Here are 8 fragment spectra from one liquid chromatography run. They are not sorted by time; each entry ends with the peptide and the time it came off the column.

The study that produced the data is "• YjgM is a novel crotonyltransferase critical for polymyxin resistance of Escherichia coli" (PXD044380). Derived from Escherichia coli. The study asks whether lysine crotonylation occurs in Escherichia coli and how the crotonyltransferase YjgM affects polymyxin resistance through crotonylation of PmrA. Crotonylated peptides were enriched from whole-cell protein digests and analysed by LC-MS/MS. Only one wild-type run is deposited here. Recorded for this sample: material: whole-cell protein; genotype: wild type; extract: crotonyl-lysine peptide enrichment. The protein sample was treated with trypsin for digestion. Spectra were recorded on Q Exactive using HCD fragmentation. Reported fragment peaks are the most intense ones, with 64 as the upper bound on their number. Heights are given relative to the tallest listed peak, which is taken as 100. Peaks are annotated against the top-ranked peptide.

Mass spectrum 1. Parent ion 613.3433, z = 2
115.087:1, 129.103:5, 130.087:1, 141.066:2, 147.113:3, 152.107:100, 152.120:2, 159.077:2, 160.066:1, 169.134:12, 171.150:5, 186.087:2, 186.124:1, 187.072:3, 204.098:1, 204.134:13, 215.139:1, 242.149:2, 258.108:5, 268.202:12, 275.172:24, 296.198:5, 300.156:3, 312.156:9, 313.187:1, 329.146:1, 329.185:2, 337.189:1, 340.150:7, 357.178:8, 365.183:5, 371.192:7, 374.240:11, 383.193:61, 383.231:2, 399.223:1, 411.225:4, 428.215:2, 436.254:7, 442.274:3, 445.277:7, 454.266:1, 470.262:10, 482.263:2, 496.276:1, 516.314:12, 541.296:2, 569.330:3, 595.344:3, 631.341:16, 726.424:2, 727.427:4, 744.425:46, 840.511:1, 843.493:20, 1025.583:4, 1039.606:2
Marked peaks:
m/z 129.103: y1-H2O
m/z 130.087: y1-NH3
m/z 147.113: y1
m/z 159.077: a2
m/z 186.124: y2-H2O
m/z 187.072: b2
m/z 204.134: y2
m/z 242.149: internal AAV
m/z 258.108: internal DAA
m/z 268.202: internal K[Crotonyl]V-CO
m/z 275.172: y3
m/z 296.198: internal K[Crotonyl]V
m/z 300.156: internal LDA
m/z 312.156: internal DK[Crotonyl]
m/z 313.187: internal AAVA
m/z 357.178: internal DAAV
m/z 365.183: b3-H2O
m/z 371.192: internal LDAA
m/z 374.240: y4
m/z 383.193: b3
m/z 399.223: internal VLDA
m/z 411.225: internal DK[Crotonyl]V
m/z 445.277: y5
m/z 454.266: a4
m/z 482.263: b4
m/z 516.314: y6
m/z 595.344: b5
m/z 631.341: y7
m/z 744.425: y8
m/z 843.493: y9
m/z 1039.606: y10
Suggested sequence: ADK[Crotonyl]VLDAAVAGK
Probability correct: 0.90
Retention time: 19.1 min

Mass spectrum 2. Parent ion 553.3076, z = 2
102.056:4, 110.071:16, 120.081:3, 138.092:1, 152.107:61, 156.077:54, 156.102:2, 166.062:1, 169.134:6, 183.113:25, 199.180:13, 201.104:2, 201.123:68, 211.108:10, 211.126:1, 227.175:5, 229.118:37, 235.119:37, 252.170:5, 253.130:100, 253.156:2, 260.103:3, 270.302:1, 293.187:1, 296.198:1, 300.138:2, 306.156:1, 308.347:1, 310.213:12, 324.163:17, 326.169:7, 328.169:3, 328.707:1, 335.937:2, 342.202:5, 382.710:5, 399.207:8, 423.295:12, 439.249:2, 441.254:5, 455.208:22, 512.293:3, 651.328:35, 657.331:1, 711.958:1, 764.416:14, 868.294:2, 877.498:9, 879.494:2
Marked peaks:
m/z 102.056: a1
m/z 110.071: H immonium
m/z 156.077: y1
m/z 199.180: internal LL-CO
m/z 201.123: a2
m/z 211.108: b2-H2O
m/z 227.175: internal LL
m/z 229.118: b2
m/z 235.119: y2-H2O
m/z 253.130: y2
m/z 300.138: internal MAP
m/z 306.156: y3-H2O
m/z 310.213: internal LK[Crotonyl]
m/z 324.163: y3
m/z 326.169: y5 2+
m/z 328.169: internal K[Crotonyl]M
m/z 342.202: b3
m/z 382.710: y6 2+
m/z 399.207: internal K[Crotonyl]MA
m/z 423.295: internal LLK[Crotonyl]
m/z 439.249: y7 2+
m/z 441.254: internal LK[Crotonyl]M
m/z 455.208: y4
m/z 512.293: internal LK[Crotonyl]MA
m/z 651.328: y5
m/z 764.416: y6
m/z 877.498: y7
Suggested sequence: EVLLK[Crotonyl]MAPH
Probability correct: 0.90
Retention time: 27.9 min

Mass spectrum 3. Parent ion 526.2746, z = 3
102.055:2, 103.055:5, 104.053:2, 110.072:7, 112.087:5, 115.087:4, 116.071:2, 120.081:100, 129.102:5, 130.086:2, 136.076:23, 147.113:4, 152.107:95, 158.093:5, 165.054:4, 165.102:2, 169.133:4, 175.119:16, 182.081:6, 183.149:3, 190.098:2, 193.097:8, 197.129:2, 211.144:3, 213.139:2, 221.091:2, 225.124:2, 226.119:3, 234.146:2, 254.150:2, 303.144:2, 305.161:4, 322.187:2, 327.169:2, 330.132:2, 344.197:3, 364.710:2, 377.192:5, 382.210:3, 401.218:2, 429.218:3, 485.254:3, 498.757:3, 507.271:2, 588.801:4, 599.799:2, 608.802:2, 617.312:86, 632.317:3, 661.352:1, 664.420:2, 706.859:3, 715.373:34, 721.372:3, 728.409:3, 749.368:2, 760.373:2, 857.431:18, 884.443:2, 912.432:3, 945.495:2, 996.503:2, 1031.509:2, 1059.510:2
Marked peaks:
m/z 112.087: R-NH3 immonium
m/z 120.081: F immonium
m/z 136.076: Y immonium
m/z 158.093: y1-NH3
m/z 175.119: y1
m/z 193.097: internal GY-CO
m/z 221.091: internal GY
m/z 226.119: internal PQ
m/z 254.150: internal K[Crotonyl]G
m/z 305.161: y2-NH3
m/z 322.187: y2
m/z 327.169: b2-NH3
m/z 344.197: b2
m/z 377.192: internal GYR
m/z 401.218: b3
m/z 429.218: y6 2+
m/z 485.254: y3
m/z 498.757: y7-NH3 2+
m/z 507.271: y7 2+
m/z 588.801: y8 2+
m/z 608.802: y9-NH3 2+
m/z 617.312: y9 2+
m/z 632.317: y4
m/z 706.859: y10-NH3 2+
m/z 715.373: y10 2+
m/z 760.373: y5
m/z 857.431: y6
m/z 945.495: b7
m/z 996.503: y7-NH3
Suggested sequence: FK[Crotonyl]GYRPQFYFR
Probability correct: 0.90
Retention time: 28.6 min

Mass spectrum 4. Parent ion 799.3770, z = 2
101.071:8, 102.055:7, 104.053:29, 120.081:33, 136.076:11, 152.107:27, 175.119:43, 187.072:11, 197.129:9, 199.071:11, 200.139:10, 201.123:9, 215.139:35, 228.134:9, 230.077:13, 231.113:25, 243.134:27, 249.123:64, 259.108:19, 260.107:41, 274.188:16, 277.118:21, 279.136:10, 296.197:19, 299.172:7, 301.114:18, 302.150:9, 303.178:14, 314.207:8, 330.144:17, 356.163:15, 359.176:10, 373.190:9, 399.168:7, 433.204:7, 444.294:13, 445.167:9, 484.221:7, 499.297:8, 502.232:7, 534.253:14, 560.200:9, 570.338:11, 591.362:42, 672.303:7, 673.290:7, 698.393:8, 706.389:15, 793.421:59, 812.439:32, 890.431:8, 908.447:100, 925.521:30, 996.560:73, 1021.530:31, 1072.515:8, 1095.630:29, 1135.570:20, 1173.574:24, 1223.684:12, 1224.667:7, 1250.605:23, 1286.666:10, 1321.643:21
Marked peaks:
m/z 102.055: a1
m/z 120.081: F immonium
m/z 175.119: y1
m/z 187.072: internal AD
m/z 200.139: internal NL-CO
m/z 228.134: internal NL
m/z 230.077: internal DN
m/z 249.123: a2
m/z 259.108: b2-H2O
m/z 274.188: y2
m/z 277.118: b2
m/z 301.114: internal ADN
m/z 330.144: b3-H2O
m/z 444.294: y3
m/z 445.167: b4-H2O
m/z 560.200: b5-NH3
m/z 591.362: y4
m/z 672.303: b6-H2O
m/z 673.290: b6-NH3
m/z 706.389: y5
m/z 793.421: y6
m/z 890.431: y7-H2O
m/z 908.447: y7
m/z 1021.530: y8
m/z 1135.570: y9
m/z 1250.605: y10
m/z 1321.643: y11
Suggested sequence: EFADNLDSDFK[Acetyl]VR
Probability correct: 0.90
Retention time: 28.0 min

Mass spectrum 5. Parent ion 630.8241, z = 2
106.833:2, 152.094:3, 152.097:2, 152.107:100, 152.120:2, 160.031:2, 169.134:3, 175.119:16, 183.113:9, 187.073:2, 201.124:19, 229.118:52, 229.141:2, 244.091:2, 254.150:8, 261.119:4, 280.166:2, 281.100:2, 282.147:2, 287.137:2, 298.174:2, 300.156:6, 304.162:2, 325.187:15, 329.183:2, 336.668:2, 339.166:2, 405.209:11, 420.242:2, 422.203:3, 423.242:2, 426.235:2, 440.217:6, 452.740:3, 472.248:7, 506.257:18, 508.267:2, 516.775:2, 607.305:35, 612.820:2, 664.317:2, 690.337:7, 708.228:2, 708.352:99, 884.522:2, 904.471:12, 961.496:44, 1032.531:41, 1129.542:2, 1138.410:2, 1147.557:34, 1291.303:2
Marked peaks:
m/z 175.119: y1
m/z 187.073: internal DA
m/z 201.124: a2
m/z 229.118: b2
m/z 244.091: internal DAG
m/z 254.150: internal GK[Crotonyl]
m/z 280.166: internal K[Crotonyl]T-H2O
m/z 282.147: b3-H2O
m/z 287.137: y2-NH3
m/z 298.174: internal K[Crotonyl]T
m/z 300.156: b3
m/z 304.162: y2
m/z 325.187: internal AGK[Crotonyl]
m/z 339.166: b4-H2O
m/z 405.209: y3
m/z 426.235: internal AGK[Crotonyl]T
m/z 440.217: internal DAGK[Crotonyl]
m/z 452.740: y7 2+
m/z 472.248: y8-H2O 2+
m/z 506.257: y4
m/z 516.775: y9 2+
m/z 607.305: y5
m/z 690.337: y6-H2O
m/z 708.352: y6
m/z 904.471: y7
m/z 961.496: y8
m/z 1032.531: y9
m/z 1129.542: y10-H2O
m/z 1147.557: y10
Suggested sequence: IDAGK[Crotonyl]TTTTER
Probability correct: 0.90
Retention time: 5.7 min

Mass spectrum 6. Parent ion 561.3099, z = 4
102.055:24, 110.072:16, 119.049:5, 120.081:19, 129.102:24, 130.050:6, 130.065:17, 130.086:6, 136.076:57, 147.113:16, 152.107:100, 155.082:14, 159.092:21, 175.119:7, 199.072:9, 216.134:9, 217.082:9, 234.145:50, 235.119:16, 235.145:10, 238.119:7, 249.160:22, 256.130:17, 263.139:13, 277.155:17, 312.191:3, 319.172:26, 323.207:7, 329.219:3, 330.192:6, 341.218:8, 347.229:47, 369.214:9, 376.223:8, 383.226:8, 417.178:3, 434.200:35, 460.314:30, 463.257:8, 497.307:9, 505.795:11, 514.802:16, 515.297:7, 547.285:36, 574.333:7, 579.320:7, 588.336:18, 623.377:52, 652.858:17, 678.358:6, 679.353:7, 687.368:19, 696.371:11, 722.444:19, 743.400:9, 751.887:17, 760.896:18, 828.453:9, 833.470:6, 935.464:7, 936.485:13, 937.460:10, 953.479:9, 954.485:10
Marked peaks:
m/z 102.055: E immonium
m/z 110.072: H immonium
m/z 120.081: F immonium
m/z 129.102: y1-H2O
m/z 130.086: y1-NH3
m/z 136.076: Y immonium
m/z 147.113: y1
m/z 155.082: b2
m/z 199.072: internal ES-H2O
m/z 216.134: y2-H2O
m/z 217.082: internal ES
m/z 234.145: y2
m/z 235.119: internal PH
m/z 235.145: internal VY-CO
m/z 238.119: b3-H2O
m/z 249.160: b5 2+
m/z 256.130: b3
m/z 263.139: internal VY
m/z 277.155: internal YI
m/z 312.191: y5 2+
m/z 329.219: y3-H2O
m/z 341.218: a4
m/z 347.229: y3
m/z 369.214: b4
m/z 376.223: internal VYI
m/z 460.314: y4
m/z 497.307: b5
m/z 505.795: b9-H2O 2+
m/z 514.802: b9 2+
m/z 579.320: b10-H2O 2+
m/z 588.336: b10 2+
m/z 623.377: y5
m/z 652.858: b11 2+
m/z 679.353: internal PHTK[Crotonyl]F
m/z 687.368: b12-H2O 2+
m/z 696.371: b12 2+
m/z 722.444: y6
m/z 751.887: b13-H2O 2+
m/z 760.896: b13 2+
m/z 833.470: y7-H2O
Suggested sequence: PGTIKPHTK[Crotonyl]FESEVYILSK
Probability correct: 0.85
Retention time: 29.6 min

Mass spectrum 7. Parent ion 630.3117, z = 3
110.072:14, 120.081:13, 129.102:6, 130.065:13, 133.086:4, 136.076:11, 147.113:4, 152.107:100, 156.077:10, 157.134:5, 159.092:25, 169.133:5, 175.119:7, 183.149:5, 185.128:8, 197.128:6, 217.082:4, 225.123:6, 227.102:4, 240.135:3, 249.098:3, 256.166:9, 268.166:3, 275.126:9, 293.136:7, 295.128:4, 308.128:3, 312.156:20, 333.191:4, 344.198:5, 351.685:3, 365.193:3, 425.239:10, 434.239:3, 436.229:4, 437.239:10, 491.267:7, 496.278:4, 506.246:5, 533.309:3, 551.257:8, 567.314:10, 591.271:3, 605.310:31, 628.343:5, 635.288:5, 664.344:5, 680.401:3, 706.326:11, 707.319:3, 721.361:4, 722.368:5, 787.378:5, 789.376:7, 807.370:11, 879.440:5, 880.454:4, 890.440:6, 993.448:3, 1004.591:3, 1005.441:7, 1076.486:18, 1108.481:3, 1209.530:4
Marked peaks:
m/z 110.072: H immonium
m/z 156.077: y1
m/z 159.092: W immonium
m/z 256.166: internal LAA
m/z 275.126: y2-H2O
m/z 293.136: y2
m/z 295.128: b2-NH3
m/z 312.156: b2
m/z 425.239: b3
m/z 496.278: b4
m/z 506.246: y4
m/z 567.314: b5
m/z 635.288: y5
m/z 680.401: b6
m/z 706.326: y6
m/z 807.370: y7
m/z 879.440: b8-NH3
m/z 993.448: y8
m/z 1108.481: y9
m/z 1209.530: y10
Suggested sequence: DK[Crotonyl]LAAITDWTAENVHH
Probability correct: 0.90
Retention time: 42.9 min

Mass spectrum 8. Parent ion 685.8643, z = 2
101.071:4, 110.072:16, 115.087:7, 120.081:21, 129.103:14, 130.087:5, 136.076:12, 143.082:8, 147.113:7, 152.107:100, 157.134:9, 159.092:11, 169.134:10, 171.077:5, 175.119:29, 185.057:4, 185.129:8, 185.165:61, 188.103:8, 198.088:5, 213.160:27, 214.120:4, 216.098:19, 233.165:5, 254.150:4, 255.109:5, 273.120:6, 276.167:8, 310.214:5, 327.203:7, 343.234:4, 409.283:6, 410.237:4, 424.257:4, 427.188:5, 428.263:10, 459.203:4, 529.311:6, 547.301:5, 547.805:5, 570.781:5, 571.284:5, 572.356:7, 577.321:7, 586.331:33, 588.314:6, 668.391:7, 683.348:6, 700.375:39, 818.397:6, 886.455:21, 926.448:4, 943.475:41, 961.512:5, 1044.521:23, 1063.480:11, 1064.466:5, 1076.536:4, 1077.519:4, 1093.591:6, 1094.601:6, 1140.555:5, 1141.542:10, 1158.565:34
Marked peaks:
m/z 159.092: W immonium
m/z 175.119: y1
m/z 185.165: a2
m/z 188.103: internal NT-CO
m/z 198.088: internal NT-H2O
m/z 213.160: b2
m/z 214.120: internal VN
m/z 216.098: internal NT
m/z 254.150: internal GK[Crotonyl]
m/z 255.109: internal NTG-H2O
m/z 273.120: internal NTG
m/z 327.203: b3
m/z 410.237: b4-H2O
m/z 428.263: y3
m/z 459.203: internal NTGW
m/z 529.311: y4
m/z 570.781: y10-H2O 2+
m/z 571.284: y10-H2O 2+ 13C
m/z 586.331: y5
m/z 683.348: y6-NH3
m/z 700.375: y6
m/z 886.455: y7
m/z 1044.521: y9
m/z 1140.555: y10-H2O
m/z 1141.542: y10-NH3
m/z 1158.565: y10
Suggested sequence: LVNTGWNGTGK[Crotonyl]R
Probability correct: 0.90
Retention time: 14.0 min